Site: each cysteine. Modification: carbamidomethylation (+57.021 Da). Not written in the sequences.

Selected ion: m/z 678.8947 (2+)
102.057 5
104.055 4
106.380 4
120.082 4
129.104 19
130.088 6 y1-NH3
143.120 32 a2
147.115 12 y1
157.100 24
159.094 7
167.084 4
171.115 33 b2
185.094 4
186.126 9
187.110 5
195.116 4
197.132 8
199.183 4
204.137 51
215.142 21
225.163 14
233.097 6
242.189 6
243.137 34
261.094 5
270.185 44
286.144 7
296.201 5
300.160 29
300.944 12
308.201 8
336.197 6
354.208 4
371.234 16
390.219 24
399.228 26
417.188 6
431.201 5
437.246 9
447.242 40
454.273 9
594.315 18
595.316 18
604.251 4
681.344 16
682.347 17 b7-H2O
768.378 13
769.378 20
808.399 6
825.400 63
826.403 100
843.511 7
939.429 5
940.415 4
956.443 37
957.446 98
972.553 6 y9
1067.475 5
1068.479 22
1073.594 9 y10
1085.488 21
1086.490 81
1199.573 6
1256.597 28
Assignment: LGLTEDAVAQVIK
Match probability: 0.90
Theoretical neutral mass: 1355.7660 Da | Cleavages seen: 4 of 12 | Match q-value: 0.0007 | Residues the ladder does not order: L1-G2, E5-I12

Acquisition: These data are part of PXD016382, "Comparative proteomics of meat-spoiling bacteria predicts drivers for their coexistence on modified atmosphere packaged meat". Recorded for this sample: material: bacterial cells; medium: meat simulation medium; time: exponential growth phase. The proteins had been digested by trypsin. Data were collected with HCD fragmentation on Q Exactive HF-X.